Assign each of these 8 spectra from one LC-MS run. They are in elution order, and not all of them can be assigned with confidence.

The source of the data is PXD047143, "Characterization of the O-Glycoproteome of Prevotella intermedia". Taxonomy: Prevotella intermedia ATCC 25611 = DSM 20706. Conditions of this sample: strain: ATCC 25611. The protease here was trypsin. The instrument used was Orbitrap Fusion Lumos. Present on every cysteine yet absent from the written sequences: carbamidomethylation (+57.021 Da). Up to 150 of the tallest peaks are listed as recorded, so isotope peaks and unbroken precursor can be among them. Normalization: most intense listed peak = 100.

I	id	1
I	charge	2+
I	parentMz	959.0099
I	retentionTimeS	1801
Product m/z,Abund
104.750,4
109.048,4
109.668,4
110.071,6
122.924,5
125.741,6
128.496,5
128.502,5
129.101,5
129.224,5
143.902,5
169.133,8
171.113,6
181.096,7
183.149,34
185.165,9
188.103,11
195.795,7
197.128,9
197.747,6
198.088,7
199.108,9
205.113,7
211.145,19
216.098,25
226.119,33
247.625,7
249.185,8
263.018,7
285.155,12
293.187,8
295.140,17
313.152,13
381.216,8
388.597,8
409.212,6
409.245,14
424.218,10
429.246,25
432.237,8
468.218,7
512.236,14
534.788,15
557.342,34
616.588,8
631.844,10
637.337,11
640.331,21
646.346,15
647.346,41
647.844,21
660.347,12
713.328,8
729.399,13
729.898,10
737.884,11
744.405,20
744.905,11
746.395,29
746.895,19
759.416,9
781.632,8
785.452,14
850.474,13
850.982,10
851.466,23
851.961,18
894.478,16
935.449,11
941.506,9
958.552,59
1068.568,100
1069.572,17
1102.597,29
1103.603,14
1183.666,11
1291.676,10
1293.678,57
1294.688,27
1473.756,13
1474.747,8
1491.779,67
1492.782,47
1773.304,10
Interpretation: NTPLPTPQPADLDKPNAK [probable]
PTMs: none
Theoretical neutral mass: 1916.0003 Da
Error: +2.6 ppm
Marked peaks: [(129.101, "y1-H2O"), (171.113, "int. TP-CO"), (181.096, "int. TP-H2O"), (183.149, "int. PL-CO"), (188.103, "a2"), (198.088, "b2-H2O"), (199.108, "int. TP"), (211.145, "int. PL"), (216.098, "b2"), (226.119, "int. PQ"), (285.155, "a3"), (295.140, "b3-H2O"), (313.152, "b3"), (409.212, "b4-NH3"), (409.245, "int. TPLP"), (424.218, "int. PTPQ"), (429.246, "y4"), (512.236, "int. PADLD"), (534.788, "y10++"), (557.342, "y5"), (640.331, "int. PADLDK"), (647.346, "y12++"), (647.844, "y12++ isotope"), (737.884, "y14-NH3++"), (746.395, "y14++"), (746.895, "y14++ isotope"), (785.452, "y7"), (851.466, "y16++"), (851.961, "y16++ isotope"), (1068.568, "y10"), (1069.572, "y10 isotope"), (1293.678, "y12"), (1294.688, "y12 isotope"), (1491.779, "y14"), (1492.782, "y14 isotope")]

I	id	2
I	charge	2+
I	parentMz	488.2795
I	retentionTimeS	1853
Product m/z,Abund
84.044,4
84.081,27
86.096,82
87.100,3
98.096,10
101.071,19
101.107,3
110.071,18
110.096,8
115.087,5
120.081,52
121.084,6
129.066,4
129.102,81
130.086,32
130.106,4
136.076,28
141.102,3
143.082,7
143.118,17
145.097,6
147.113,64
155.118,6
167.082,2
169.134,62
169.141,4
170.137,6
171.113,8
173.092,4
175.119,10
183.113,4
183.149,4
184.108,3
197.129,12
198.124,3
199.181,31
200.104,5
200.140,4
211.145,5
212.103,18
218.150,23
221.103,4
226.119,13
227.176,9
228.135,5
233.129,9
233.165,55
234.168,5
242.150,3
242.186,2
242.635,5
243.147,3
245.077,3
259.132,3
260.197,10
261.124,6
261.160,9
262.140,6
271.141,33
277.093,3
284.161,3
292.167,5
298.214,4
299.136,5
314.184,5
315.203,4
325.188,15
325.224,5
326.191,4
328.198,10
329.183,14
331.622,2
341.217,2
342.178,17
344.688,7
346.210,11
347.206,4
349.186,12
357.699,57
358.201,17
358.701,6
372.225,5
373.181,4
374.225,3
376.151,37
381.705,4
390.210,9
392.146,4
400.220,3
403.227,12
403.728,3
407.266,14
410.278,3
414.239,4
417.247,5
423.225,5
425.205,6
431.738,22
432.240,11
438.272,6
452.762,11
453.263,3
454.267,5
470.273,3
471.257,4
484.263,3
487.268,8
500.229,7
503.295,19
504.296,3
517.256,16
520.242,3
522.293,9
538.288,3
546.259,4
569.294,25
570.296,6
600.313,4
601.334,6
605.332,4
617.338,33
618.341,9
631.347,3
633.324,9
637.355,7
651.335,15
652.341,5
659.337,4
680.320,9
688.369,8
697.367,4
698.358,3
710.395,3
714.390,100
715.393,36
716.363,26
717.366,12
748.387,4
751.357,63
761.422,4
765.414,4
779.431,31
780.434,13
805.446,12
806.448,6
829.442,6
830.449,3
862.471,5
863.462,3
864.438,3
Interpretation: KPEVDFIK [possible]; KPVEDFIK [unlikely]
Marked peaks for the first candidate: [(84.044, "immonium E-H2O"), (84.081, "immonium K-NH3"), (86.096, "immonium L/I"), (87.100, "immonium L/I isotope"), (101.107, "a1"), (120.081, "immonium F"), (121.084, "immonium F isotope"), (129.102, "y1-H2O"), (130.086, "y1-NH3"), (130.106, "y1-H2O isotope"), (147.113, "y1"), (242.186, "y2-H2O"), (260.197, "y2"), (407.266, "y3"), (454.267, "b4"), (522.293, "y4"), (569.294, "b5"), (570.296, "b5 isotope"), (688.369, "a6"), (698.358, "b6-H2O"), (716.363, "b6"), (717.366, "b6 isotope"), (829.442, "b7"), (830.449, "b7 isotope")]
Probably co-isolated: LIAYPNMR (2+), giving y1 175.119, b2 227.176, b3 298.214, y4 517.256, y5 680.320, y6 751.357, y7 864.438

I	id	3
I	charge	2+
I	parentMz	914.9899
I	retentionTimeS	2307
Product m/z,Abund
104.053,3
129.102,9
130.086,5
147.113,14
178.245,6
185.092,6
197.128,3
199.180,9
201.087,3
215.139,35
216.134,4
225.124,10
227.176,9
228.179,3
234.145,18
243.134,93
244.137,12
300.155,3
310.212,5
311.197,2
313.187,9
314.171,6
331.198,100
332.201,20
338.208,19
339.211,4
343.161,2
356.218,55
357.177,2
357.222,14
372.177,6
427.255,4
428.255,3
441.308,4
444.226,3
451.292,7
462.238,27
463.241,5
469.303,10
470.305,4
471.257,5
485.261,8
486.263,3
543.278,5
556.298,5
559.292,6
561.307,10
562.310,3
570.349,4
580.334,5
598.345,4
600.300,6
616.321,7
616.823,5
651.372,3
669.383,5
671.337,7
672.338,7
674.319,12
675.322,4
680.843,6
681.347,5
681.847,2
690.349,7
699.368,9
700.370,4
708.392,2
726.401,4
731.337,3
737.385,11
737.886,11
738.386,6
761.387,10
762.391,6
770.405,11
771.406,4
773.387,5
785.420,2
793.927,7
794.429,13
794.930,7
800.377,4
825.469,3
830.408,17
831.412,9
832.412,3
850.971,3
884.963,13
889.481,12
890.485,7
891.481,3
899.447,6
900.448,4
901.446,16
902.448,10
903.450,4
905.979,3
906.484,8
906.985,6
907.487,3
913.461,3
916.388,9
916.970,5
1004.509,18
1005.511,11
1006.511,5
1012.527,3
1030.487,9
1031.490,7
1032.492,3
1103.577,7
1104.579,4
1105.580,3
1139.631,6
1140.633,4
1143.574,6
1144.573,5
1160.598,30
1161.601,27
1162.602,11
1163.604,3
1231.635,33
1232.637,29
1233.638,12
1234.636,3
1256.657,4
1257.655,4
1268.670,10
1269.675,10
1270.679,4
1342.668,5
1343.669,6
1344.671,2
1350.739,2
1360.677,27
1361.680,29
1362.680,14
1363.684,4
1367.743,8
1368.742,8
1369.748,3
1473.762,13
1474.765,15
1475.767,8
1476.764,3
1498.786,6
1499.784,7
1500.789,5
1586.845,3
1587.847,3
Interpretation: ELLLEAGVDKAEVMPSK [confident]
PTMs: none
Theoretical neutral mass: 1827.9652 Da
Error: +0.0 ppm
Marked peaks: [(104.053, "immonium M"), (129.102, "y1-H2O"), (130.086, "y1-NH3"), (147.113, "y1"), (185.092, "int. PS"), (199.180, "int. LL-CO"), (201.087, "int. EA"), (215.139, "a2"), (216.134, "y2-H2O"), (225.124, "b2-H2O"), (227.176, "int. LL"), (228.179, "int. LL isotope"), (234.145, "y2"), (243.134, "b2"), (244.137, "b2 isotope"), (300.155, "int. AEV"), (313.187, "y3-H2O"), (314.171, "y3-NH3"), (331.198, "y3"), (332.201, "y3 isotope"), (338.208, "b3-H2O"), (339.211, "b3-H2O isotope"), (343.161, "int. AGVD"), (356.218, "b3"), (357.177, "int. EAGV"), (357.222, "b3 isotope"), (427.255, "int. LLEA"), (441.308, "a4"), (444.226, "y4-H2O"), (451.292, "b4-H2O"), (462.238, "y4"), (463.241, "y4 isotope"), (469.303, "b4"), (470.305, "b4 isotope"), (561.307, "y5"), (562.310, "y5 isotope"), (570.349, "a5"), (580.334, "b5-H2O"), (598.345, "b5"), (616.321, "y12++"), (616.823, "y12++ isotope"), (651.372, "b6-H2O"), (669.383, "b6"), (672.338, "y6-H2O"), (680.843, "y13++"), (681.347, "y13++ isotope"), (681.847, "y13++ 2nd isotope"), (690.349, "y6"), (708.392, "b7-H2O"), (726.401, "b7"), (737.385, "y14++"), (737.886, "y14++ isotope"), (738.386, "y14++ 2nd isotope"), (761.387, "y7"), (762.391, "y7 isotope"), (785.420, "y15-NH3++"), (793.927, "y15++"), (794.429, "y15++ isotope"), (794.930, "y15++ 2nd isotope"), (825.469, "b8"), (889.481, "y8"), (890.485, "y8 isotope"), (891.481, "y8 2nd isotope"), (905.979, "precursor-H2O++"), (906.484, "precursor-NH3++"), (906.985, "precursor-NH3++ isotope"), (907.487, "precursor-NH3++ 2nd isotope"), (1004.509, "y9"), (1005.511, "y9 isotope"), (1006.511, "y9 2nd isotope"), (1103.577, "y10"), (1104.579, "y10 isotope"), (1105.580, "y10 2nd isotope"), (1139.631, "b11"), (1140.633, "b11 isotope"), (1143.574, "y11-NH3"), (1144.573, "y11-NH3 isotope"), (1160.598, "y11"), (1161.601, "y11 isotope"), (1162.602, "y11 2nd isotope"), (1163.604, "y11 3rd isotope"), (1231.635, "y12"), (1232.637, "y12 isotope"), (1233.638, "y12 2nd isotope"), (1234.636, "y12 3rd isotope"), (1268.670, "b12"), (1269.675, "b12 isotope"), (1270.679, "b12 2nd isotope"), (1342.668, "y13-H2O"), (1343.669, "y13-H2O isotope"), (1344.671, "y13-H2O 2nd isotope"), (1360.677, "y13"), (1361.680, "y13 isotope"), (1362.680, "y13 2nd isotope"), (1363.684, "y13 3rd isotope"), (1367.743, "b13"), (1368.742, "b13 isotope"), (1369.748, "b13 2nd isotope"), (1473.762, "y14"), (1474.765, "y14 isotope"), (1475.767, "y14 2nd isotope"), (1476.764, "y14 3rd isotope"), (1498.786, "b14"), (1499.784, "b14 isotope"), (1500.789, "b14 2nd isotope"), (1586.845, "y15"), (1587.847, "y15 isotope")]

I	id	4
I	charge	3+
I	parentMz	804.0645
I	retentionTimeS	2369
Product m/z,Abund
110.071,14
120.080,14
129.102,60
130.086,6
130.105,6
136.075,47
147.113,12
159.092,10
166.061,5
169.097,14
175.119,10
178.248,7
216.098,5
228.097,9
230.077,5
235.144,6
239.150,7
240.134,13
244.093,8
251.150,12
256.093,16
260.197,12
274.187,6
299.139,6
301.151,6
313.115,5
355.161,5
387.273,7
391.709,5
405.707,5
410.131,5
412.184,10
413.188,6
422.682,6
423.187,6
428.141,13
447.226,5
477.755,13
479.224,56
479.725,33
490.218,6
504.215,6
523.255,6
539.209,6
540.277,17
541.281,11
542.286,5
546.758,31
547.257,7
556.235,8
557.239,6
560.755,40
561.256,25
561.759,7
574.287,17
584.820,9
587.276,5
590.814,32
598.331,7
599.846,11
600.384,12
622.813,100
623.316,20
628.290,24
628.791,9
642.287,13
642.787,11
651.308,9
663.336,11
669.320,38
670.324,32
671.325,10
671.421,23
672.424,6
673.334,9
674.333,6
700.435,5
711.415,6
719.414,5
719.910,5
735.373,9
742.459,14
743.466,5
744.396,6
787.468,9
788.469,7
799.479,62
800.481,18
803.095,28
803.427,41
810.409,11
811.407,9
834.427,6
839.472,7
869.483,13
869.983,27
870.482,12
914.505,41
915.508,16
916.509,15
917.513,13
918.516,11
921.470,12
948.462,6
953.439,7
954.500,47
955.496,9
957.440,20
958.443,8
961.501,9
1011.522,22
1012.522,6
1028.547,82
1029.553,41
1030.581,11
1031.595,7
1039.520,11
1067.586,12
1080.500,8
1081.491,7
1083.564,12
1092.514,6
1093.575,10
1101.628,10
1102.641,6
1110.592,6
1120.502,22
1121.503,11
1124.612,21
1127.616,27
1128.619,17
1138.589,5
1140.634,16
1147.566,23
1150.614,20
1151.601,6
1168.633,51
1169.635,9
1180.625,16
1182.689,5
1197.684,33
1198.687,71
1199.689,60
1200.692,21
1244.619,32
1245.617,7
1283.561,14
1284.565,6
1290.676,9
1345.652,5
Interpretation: IHQHFFM[Oxidation]YYVNDGAANVLVR [confident]
PTMs: oxidation on M7
Theoretical neutral mass: 2409.1688 Da
Error: +1.2 ppm
Marked peaks: [(110.071, "immonium H"), (120.080, "immonium F"), (136.075, "immonium Y"), (175.119, "y1"), (244.093, "int. DGA"), (251.150, "b2"), (274.187, "y2"), (387.273, "y3"), (405.707, "b6++"), (479.224, "b7++"), (479.725, "b7++ isotope"), (560.755, "b8++"), (561.256, "b8++ isotope"), (561.759, "b8++ 2nd isotope"), (600.384, "y5"), (642.287, "b9++"), (642.787, "b9++ isotope"), (663.336, "b5"), (671.421, "y6"), (672.424, "y6 isotope"), (742.459, "y7"), (743.466, "y7 isotope"), (799.479, "y8"), (800.481, "y8 isotope"), (810.409, "b6"), (811.407, "b6 isotope"), (914.505, "y9"), (915.508, "y9 isotope"), (916.509, "y9 2nd isotope"), (917.513, "y9 3rd isotope"), (957.440, "b7"), (958.443, "b7 isotope"), (1011.522, "y10-NH3"), (1012.522, "y10-NH3 isotope"), (1028.547, "y10"), (1029.553, "y10 isotope"), (1092.514, "a8"), (1110.592, "y11-NH3"), (1120.502, "b8"), (1121.503, "b8 isotope"), (1127.616, "y11"), (1128.619, "y11 isotope"), (1283.561, "b9"), (1284.565, "b9 isotope"), (1290.676, "y12")]
Probably co-isolated: VNRVELQDITPPESVLQAM[Oxidation]EK (3+), giving y1 147.113, b5 598.331, b6 711.415, y6 735.373, b7 839.472, y8 921.470, b8 954.500, b9 1067.586, y10 1147.566, b10 1168.633, y11 1244.619

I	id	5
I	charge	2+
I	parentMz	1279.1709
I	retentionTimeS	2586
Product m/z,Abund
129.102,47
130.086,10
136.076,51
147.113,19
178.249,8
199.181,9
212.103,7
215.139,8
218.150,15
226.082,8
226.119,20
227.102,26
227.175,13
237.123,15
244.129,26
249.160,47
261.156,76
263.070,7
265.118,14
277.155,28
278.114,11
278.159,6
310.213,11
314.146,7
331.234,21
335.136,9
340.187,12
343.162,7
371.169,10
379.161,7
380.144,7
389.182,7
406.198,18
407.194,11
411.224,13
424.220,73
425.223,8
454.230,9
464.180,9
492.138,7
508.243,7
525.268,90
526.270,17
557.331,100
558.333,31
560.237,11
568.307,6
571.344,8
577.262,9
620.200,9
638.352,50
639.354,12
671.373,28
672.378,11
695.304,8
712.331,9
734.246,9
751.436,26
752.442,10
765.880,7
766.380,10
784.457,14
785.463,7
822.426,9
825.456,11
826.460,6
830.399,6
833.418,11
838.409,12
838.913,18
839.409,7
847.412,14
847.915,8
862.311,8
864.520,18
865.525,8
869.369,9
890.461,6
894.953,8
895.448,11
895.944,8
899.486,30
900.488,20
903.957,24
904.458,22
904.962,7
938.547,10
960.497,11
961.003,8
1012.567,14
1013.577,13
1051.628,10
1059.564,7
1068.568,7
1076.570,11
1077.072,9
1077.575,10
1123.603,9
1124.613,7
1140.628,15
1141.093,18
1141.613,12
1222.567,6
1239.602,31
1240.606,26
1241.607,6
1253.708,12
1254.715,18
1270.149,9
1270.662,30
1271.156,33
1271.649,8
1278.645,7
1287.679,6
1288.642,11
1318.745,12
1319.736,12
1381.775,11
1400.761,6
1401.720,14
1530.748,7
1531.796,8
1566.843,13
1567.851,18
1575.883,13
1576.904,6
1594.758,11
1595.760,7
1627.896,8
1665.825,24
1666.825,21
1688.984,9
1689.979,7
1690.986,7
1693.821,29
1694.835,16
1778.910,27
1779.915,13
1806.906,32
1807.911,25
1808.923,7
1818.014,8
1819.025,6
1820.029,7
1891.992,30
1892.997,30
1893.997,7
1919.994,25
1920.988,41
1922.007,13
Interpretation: YLENGYEITRPNGSVLLLTYNK [confident]
PTMs: none
Theoretical neutral mass: 2556.3224 Da
Error: +1.9 ppm
Marked peaks: [(129.102, "y1-H2O"), (130.086, "y1-NH3"), (136.076, "immonium Y"), (147.113, "y1"), (199.181, "int. LL-CO"), (212.103, "int. PN"), (215.139, "int. IT"), (227.175, "int. LL"), (237.123, "int. TY-CO"), (244.129, "y2-NH3"), (249.160, "a2"), (261.156, "y2"), (265.118, "int. TY"), (277.155, "b2"), (278.114, "int. YN"), (278.159, "b2 isotope"), (335.136, "int. NGY"), (379.161, "int. TYN"), (406.198, "b3"), (407.194, "y3-NH3"), (424.220, "y3"), (425.223, "int. RPNG"), (464.180, "int. ENGY"), (508.243, "y4-NH3"), (525.268, "y4"), (526.270, "y4 isotope"), (560.237, "b5-NH3"), (568.307, "int. PNGSVL"), (577.262, "b5"), (638.352, "y5"), (639.354, "y5 isotope"), (751.436, "y6"), (752.442, "y6 isotope"), (838.409, "b15-H2O++"), (838.913, "b15-H2O++ isotope"), (839.409, "b15-H2O++ 2nd isotope"), (847.412, "b15++"), (847.915, "b15++ isotope"), (864.520, "y7"), (865.525, "y7 isotope"), (869.369, "b7"), (894.953, "b16-H2O++"), (895.448, "b16-NH3++"), (895.944, "b16-NH3++ isotope"), (903.957, "b16++"), (904.458, "b16++ isotope"), (904.962, "b16++ 2nd isotope"), (960.497, "b17++"), (961.003, "b17++ isotope"), (1076.570, "y19++"), (1077.072, "y19++ isotope"), (1077.575, "y19++ 2nd isotope"), (1141.093, "y20++"), (1222.567, "b10-NH3"), (1239.602, "b10"), (1240.606, "b10 isotope"), (1241.607, "b10 2nd isotope"), (1270.662, "precursor-NH3++"), (1271.156, "precursor-NH3++ isotope"), (1271.649, "precursor-NH3++ 2nd isotope"), (1318.745, "y12"), (1575.883, "y14"), (1594.758, "b14"), (1595.760, "b14 isotope"), (1665.825, "a15"), (1666.825, "a15 isotope"), (1688.984, "y15"), (1689.979, "y15 isotope"), (1690.986, "y15 2nd isotope"), (1693.821, "b15"), (1694.835, "b15 isotope"), (1778.910, "a16"), (1779.915, "a16 isotope"), (1806.906, "b16"), (1807.911, "b16 isotope"), (1808.923, "b16 2nd isotope"), (1818.014, "y16"), (1819.025, "y16 isotope"), (1820.029, "y16 2nd isotope"), (1891.992, "a17"), (1892.997, "a17 isotope"), (1893.997, "a17 2nd isotope"), (1919.994, "b17"), (1920.988, "b17 isotope"), (1922.007, "b17 2nd isotope")]
Probably co-isolated: M[Oxidation]DNNQNQQGQQLQIDLNPEIAK (2+), giving y2 218.150, b2 263.070, y3 331.234, y5 557.331, y6 671.373, y7 784.457, y8 899.486, y9 1012.567, y10 1140.628, y11 1253.708, y12 1381.775, y14 1566.843

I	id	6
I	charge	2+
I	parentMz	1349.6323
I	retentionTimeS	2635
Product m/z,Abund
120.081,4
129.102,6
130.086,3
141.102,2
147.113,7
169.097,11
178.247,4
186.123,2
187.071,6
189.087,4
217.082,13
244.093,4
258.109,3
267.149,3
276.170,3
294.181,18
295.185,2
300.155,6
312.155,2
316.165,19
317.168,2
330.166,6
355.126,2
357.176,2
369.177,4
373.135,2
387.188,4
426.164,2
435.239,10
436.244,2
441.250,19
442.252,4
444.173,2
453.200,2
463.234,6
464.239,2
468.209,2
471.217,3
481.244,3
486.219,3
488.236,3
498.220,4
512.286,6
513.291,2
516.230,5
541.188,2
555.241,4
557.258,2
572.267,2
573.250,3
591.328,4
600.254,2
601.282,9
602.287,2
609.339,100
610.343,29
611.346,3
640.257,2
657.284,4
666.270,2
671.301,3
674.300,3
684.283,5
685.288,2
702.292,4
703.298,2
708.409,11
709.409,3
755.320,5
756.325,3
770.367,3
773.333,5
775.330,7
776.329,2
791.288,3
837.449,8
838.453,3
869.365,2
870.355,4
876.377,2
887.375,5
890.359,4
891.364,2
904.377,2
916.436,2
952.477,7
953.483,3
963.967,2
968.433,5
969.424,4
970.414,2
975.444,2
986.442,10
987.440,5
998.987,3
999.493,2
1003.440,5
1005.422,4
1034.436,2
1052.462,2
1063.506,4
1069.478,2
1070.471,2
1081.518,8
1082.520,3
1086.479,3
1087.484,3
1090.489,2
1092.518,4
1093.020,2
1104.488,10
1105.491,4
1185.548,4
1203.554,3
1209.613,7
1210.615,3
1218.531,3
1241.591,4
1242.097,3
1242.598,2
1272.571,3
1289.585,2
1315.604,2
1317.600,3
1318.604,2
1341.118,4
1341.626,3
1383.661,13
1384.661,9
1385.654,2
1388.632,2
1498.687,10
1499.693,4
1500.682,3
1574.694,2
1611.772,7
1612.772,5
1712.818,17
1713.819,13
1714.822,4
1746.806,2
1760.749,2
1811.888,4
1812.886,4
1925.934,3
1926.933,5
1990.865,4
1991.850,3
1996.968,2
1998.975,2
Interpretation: NELGEGEANVTLDM[Oxidation]KEDEVPAFFK [probable]
PTMs: oxidation on M14
Theoretical neutral mass: 2697.2480 Da
Error: +0.8 ppm
Marked peaks: [(120.081, "immonium F"), (129.102, "y1-H2O"), (130.086, "y1-NH3"), (147.113, "y1"), (244.093, "b2"), (258.109, "int. GEA"), (276.170, "y2-H2O"), (294.181, "y2"), (295.185, "y2 isotope"), (300.155, "int. ELG"), (312.155, "int. TLD-H2O"), (316.165, "int. PAF"), (317.168, "int. PAF isotope"), (330.166, "int. TLD"), (357.176, "b3"), (373.135, "int. GEGE"), (441.250, "y3"), (442.252, "y3 isotope"), (463.234, "int. PAFF"), (464.239, "int. PAFF isotope"), (512.286, "y4"), (513.291, "y4 isotope"), (609.339, "y5"), (610.343, "y5 isotope"), (611.346, "y5 2nd isotope"), (708.409, "y6"), (709.409, "y6 isotope"), (837.449, "y7"), (838.453, "y7 isotope"), (952.477, "y8"), (953.483, "y8 isotope"), (1063.506, "y9-H2O"), (1081.518, "y9"), (1082.520, "y9 isotope"), (1209.613, "y10"), (1210.615, "y10 isotope"), (1341.118, "precursor-NH3++"), (1341.626, "precursor-NH3++ isotope"), (1990.865, "b18")]

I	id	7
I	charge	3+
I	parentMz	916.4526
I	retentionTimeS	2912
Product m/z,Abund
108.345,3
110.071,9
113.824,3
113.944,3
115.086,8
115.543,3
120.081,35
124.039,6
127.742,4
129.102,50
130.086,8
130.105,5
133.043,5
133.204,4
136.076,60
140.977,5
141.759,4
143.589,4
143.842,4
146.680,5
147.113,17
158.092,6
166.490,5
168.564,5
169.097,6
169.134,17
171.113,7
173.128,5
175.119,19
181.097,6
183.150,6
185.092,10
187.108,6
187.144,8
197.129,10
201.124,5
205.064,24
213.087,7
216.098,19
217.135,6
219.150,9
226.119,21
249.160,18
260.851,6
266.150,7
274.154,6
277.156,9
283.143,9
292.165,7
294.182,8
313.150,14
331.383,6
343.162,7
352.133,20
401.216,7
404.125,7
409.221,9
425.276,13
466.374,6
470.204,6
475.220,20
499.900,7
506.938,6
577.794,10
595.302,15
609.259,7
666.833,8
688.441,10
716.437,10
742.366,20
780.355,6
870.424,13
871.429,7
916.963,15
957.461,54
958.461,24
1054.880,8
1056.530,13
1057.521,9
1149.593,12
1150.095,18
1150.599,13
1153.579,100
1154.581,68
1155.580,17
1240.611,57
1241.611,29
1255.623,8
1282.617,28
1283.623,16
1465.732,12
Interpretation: KYPTLLYCEGGPQSPVSQFWSFR [probable]
PTMs: only the fixed ones
Theoretical neutral mass: 2746.3214 Da
Error: +5.3 ppm
Marked peaks: [(120.081, "immonium F"), (133.043, "immonium C(cam)"), (136.076, "immonium Y"), (158.092, "y1-NH3"), (169.097, "int. VS-H2O"), (169.134, "int. PV-CO"), (175.119, "y1"), (185.092, "int. SP"), (187.108, "int. VS"), (197.129, "int. PV"), (216.098, "int. QS"), (226.119, "int. PQ"), (249.160, "int. LY-CO"), (274.154, "b2-H2O"), (277.156, "int. LY"), (283.143, "int. GPQ"), (292.165, "b2"), (313.150, "int. PQS"), (404.125, "int. CEGG"), (409.221, "y3"), (425.276, "int. PTLL"), (595.302, "y4"), (688.441, "a6"), (716.437, "b6"), (742.366, "y5"), (870.424, "y6"), (871.429, "y6 isotope"), (957.461, "y7"), (958.461, "y7 isotope"), (1056.530, "y8"), (1153.579, "y9"), (1154.581, "y9 isotope"), (1155.580, "y9 2nd isotope"), (1240.611, "y10"), (1241.611, "y10 isotope"), (1282.617, "b11"), (1283.623, "b11 isotope"), (1465.732, "y12")]

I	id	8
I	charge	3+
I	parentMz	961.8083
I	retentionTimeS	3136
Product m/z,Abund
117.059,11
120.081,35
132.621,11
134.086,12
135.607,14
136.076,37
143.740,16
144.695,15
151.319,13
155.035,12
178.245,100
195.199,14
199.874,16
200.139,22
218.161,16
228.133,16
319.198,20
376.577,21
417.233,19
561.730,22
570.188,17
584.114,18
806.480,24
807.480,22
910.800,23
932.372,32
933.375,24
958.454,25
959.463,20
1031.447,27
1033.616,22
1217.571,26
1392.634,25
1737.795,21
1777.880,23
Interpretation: DRSTDQNDVTLFSGADQNLNFILATK [possible]
Marked peaks: [(120.081, "immonium F"), (319.198, "y3"), (806.480, "y7"), (807.480, "y7 isotope"), (932.372, "b8"), (933.375, "b8 isotope"), (1031.447, "b9"), (1033.616, "y9"), (1217.571, "b22-H2O++"), (1392.634, "b12")]